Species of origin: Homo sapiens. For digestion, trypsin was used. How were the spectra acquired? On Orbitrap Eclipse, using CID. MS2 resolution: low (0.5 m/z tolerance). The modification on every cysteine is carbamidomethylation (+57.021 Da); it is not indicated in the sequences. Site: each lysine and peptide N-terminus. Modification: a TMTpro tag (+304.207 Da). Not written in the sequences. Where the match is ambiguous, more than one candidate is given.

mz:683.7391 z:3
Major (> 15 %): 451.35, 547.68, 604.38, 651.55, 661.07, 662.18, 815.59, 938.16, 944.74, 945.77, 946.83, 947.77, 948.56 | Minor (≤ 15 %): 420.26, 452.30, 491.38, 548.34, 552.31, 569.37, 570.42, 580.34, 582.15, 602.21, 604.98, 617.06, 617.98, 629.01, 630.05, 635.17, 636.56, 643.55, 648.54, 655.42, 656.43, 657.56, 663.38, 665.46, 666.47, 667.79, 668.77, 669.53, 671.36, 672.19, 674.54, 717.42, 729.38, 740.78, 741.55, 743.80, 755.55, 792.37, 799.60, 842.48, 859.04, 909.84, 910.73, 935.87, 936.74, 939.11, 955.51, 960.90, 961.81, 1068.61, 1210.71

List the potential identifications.
1. DKELLICPPVTR | firm

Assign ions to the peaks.
420.26 -> b1+, 491.38 -> b3++, 552.31 -> y5-NH3+, 569.37 -> y5+, 570.42 -> y5+ isotope, 604.38 -> b5++, 661.07 -> b6++, 729.38 -> y6+, 740.78 -> b7++, 815.59 -> y11++, 842.48 -> y7+, 938.16 -> b11++, 955.51 -> y8+, 1068.61 -> y9+

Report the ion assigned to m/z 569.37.
mz=569.37; ion=y5+; description=the last 5 residues (PPVTR), charge 1+

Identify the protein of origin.
WD repeat-containing protein 7 (WDR7, Q9Y4E6), residues 320 to 331.